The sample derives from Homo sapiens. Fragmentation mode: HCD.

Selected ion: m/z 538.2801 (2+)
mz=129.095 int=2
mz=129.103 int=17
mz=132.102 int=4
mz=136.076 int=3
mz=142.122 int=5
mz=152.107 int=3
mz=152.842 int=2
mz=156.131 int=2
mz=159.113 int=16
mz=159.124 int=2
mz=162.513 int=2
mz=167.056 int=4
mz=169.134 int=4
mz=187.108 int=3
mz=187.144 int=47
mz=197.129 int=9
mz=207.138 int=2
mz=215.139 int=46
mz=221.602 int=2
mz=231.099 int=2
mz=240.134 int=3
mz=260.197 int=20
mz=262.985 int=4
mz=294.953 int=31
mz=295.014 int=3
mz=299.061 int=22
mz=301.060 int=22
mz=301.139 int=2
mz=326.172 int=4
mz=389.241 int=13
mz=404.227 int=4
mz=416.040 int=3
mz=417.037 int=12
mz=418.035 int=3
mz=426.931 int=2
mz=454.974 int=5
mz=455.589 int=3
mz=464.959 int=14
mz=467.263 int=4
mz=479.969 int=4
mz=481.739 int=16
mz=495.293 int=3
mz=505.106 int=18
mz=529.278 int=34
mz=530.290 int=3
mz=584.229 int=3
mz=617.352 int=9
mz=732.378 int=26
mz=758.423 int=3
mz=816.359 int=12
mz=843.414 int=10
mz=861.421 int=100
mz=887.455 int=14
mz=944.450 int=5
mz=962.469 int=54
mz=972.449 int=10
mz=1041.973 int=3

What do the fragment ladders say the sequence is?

The neutral mass calculated from the precursor m/z 538.2801 and charge 2+ is 1074.546 Da.

For the y series, read from the C-terminus and start from water plus a proton (19.018):
y1 132.102: +113.084 = L/I
y2 260.197: +128.095 = K
y3 389.241: +129.044 = E
y5 617.352: +228.111 = perhaps D + L/I, or E + V, or M + P (order unknown)
y6 732.378: +115.026 = D
y7 861.421: +129.043 = E
y8 962.469: +101.048 = T
Delta mass, final y ion to intact peptide (MH+): 113.08 = L/I

b series, read from the N-terminus, beginning at a proton (1.007):
b2 215.139: +214.132 = perhaps L/I + T (order unknown)
b ion 816.359: +601.220 = a gap of unknown composition
b ion 944.450: +128.091 = K
Taking water and the last b ion from MH+ leaves 113.09 = L/I

These singly charged ions give only part of the sequence: LTED<228.111>EKL. Read L as L or I.

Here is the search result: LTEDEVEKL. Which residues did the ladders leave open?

- EV: calculated 228.111, observed 228.111
Its calculated mass is 1074.544 Da, and the precursor gives 1074.546.

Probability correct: 99%
Assignments:
- 132.102: y1
- 187.144: a2
- 197.129: b2-H2O
- 215.139: b2
- 231.099: TE internal
- 260.197: y2
- 326.172: b3-H2O
- 389.241: y3
- 481.739: y8 2+
- 529.278: p-H2O 2+
- 617.352: y5
- 732.378: y6
- 816.359: b7
- 843.414: y7-H2O
- 861.421: y7
- 944.450: b8
- 962.469: y8